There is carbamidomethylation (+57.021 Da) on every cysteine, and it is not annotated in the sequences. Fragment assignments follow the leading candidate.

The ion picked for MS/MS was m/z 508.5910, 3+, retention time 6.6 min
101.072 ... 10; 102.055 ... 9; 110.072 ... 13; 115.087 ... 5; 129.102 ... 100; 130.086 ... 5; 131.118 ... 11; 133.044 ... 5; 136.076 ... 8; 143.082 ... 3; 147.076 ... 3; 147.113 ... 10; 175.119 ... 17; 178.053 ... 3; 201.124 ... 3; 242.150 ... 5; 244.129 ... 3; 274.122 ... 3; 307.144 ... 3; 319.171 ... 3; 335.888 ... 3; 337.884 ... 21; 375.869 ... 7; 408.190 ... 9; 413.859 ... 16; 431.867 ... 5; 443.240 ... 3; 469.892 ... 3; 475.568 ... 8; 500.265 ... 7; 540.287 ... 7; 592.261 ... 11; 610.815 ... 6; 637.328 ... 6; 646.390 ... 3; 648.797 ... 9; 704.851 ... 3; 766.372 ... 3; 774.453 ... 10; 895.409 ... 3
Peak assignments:
y1 +K: 147.113
y2 +C: 307.144
y3 +T: 408.190
y5 +TK: 637.328
y5²⁺: 319.171
y6 +E: 766.372
y7 +E: 895.409
y9²⁺ +CQ: 592.261
y10²⁺ +L: 648.797
y11³⁺ +K: 475.568
y1-H2O: 129.102
y1-NH3: 130.086
immonium Q: 101.072
immonium E: 102.055
immonium C(cam): 133.044
Possible peptides:
  VKLCQEETKTCK (high, 99%)
Mods: only the fixed ones
Precursor error: +1.8 ppm
Backbone bonds with an ion: 9 of 11
Protein match: Probable E3 ubiquitin-protein ligase TRIML1 (TRIML1, Q8N9V2)
Observed mass: 1522.751 Da

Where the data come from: The analysed material came from Homo sapiens. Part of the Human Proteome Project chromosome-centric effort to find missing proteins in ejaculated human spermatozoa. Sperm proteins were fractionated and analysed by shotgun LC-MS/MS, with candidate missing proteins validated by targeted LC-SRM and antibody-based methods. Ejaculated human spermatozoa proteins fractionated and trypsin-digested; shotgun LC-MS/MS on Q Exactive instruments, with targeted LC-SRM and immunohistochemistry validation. Sample conditions: material: ejaculated spermatozoa. The protein sample was treated with trypsin for digestion. Fragmentation = HCD.